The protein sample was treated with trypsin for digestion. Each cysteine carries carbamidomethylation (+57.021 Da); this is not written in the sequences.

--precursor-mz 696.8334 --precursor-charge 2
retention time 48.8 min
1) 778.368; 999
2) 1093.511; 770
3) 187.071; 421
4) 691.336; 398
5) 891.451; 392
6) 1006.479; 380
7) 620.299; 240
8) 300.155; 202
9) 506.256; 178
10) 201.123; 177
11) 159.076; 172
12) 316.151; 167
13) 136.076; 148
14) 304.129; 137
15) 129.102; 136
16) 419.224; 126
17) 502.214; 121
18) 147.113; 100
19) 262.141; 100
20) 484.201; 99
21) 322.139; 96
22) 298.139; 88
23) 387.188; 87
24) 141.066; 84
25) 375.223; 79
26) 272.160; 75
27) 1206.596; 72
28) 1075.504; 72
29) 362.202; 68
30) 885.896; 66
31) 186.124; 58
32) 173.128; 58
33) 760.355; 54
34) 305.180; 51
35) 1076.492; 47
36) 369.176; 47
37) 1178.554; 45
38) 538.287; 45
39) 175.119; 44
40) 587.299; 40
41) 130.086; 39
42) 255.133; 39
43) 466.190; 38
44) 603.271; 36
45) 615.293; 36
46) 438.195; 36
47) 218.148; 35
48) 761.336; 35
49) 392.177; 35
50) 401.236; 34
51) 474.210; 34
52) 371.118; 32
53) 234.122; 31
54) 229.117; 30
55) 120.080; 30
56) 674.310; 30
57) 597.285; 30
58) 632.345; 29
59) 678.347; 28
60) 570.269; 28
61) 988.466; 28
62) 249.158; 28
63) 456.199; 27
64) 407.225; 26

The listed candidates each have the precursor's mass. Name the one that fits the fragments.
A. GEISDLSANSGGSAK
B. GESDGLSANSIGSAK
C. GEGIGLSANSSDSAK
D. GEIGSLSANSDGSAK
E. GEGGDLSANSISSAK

Result: A, GEISDLSANSGGSAK. Matched b and y ions: 18 for A, 6 for B, 5 for C, 8 for D and 5 for E.

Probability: 0.99
Peak assignments: y1 = 147.113, y2 = 218.148, y3 = 305.180, y4 = 362.202, y5 = 419.224, y6 = 506.256, y7 = 620.299, y8 = 691.336, y9 = 778.368, y10 = 891.451, y11 = 1006.479, y12 = 1093.511, y13 = 1206.596, b2 = 187.071, b3 = 300.155, b4 = 387.188, b5 = 502.214, b6 = 615.293, y1-H2O = 129.102, y1-NH3 = 130.086, y2-NH3 = 201.123, y7-NH3 = 603.271, y8-NH3 = 674.310, y9-H2O = 760.355, y9-NH3 = 761.336, y11-H2O = 988.466, y12-H2O = 1075.504, y12-NH3 = 1076.492, b4-H2O = 369.176, b5-H2O = 484.201, b6-H2O = 597.285, a2 = 159.076, a3 = 272.160, a6 = 587.299, int. DL = 229.117, int. ISD-H2O = 298.139, int. ISD = 316.151